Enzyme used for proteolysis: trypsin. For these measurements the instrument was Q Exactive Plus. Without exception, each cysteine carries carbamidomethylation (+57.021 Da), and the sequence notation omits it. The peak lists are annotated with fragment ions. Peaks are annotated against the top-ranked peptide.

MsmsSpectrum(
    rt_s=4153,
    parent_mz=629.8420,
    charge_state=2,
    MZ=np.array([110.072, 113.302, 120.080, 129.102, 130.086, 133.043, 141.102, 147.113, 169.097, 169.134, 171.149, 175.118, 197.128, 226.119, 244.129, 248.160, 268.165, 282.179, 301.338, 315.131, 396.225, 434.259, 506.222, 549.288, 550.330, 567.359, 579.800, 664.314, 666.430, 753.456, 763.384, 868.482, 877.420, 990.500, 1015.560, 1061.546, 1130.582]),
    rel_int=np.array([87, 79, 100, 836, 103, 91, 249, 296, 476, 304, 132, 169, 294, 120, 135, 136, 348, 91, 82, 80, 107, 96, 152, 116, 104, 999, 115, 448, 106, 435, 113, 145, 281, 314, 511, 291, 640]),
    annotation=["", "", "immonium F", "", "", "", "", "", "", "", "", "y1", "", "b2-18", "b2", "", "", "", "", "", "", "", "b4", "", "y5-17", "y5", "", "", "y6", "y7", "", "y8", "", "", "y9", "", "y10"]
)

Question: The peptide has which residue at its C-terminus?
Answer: Arginine, R.

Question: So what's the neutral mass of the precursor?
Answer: The m/z less the proton mass (1.00728), all multiplied by 2, is 1257.669 Da.

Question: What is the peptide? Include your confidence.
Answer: KDFDSVPPVVR
Probability: 0.99

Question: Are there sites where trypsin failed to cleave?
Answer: The chain stayed uncut after K1, which makes 1.

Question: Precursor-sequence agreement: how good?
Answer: The deviation from the calculated m/z of 629.8431 is -1.8 ppm.

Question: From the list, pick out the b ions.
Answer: b2 and b4.

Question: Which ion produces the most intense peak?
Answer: m/z 567.359 represents y5, namely the last 5 residues (PPVVR), charge 1+.